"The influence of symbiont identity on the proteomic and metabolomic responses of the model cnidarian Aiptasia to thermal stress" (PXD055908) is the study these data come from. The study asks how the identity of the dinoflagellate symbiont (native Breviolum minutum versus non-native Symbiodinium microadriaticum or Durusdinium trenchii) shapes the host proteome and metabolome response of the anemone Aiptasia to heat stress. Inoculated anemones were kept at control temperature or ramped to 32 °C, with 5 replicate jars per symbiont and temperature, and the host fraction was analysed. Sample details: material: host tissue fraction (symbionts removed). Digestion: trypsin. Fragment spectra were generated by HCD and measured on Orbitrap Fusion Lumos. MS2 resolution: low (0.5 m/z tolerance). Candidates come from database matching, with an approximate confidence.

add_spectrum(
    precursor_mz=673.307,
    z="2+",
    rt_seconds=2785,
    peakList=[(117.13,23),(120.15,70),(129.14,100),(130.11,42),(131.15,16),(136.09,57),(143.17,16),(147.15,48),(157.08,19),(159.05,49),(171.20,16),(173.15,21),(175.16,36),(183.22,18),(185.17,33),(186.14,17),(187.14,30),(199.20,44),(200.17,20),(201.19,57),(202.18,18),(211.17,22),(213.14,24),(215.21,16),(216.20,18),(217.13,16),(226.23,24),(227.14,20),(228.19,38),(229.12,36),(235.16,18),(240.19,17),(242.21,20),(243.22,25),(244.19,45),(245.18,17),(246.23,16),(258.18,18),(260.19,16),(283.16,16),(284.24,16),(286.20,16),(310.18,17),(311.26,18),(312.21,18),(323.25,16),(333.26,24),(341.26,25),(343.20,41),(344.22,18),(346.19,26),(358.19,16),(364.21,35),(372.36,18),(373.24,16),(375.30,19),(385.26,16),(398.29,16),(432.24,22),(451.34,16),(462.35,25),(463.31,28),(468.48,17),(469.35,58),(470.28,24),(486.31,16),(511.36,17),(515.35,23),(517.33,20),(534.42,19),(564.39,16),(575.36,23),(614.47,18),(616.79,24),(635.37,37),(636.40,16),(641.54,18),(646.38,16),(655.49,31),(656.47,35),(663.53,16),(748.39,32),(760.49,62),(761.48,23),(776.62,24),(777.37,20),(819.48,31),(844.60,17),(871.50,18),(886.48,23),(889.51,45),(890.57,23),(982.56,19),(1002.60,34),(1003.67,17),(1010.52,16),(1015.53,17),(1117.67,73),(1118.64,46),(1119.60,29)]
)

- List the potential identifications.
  {"ESFYALGDVC[Carbamidomethyl]GK": "firm"}

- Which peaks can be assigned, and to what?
  imm(F) 120.15, y1-H2O+ 129.14, imm(Y) 136.09, y1+ 147.15, b2-H2O+ 199.20, b2+ 217.13, b3-H2O+ or y3-H2O+ 346.19, y3+ or b3+ 364.21, y4+ 463.31, y6+ 635.37, y6+ M+1 636.40, y7+ 748.39, y8+ 819.48, y9+ 982.56

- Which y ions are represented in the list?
  y1, y4, y6, y7, y8 and y9.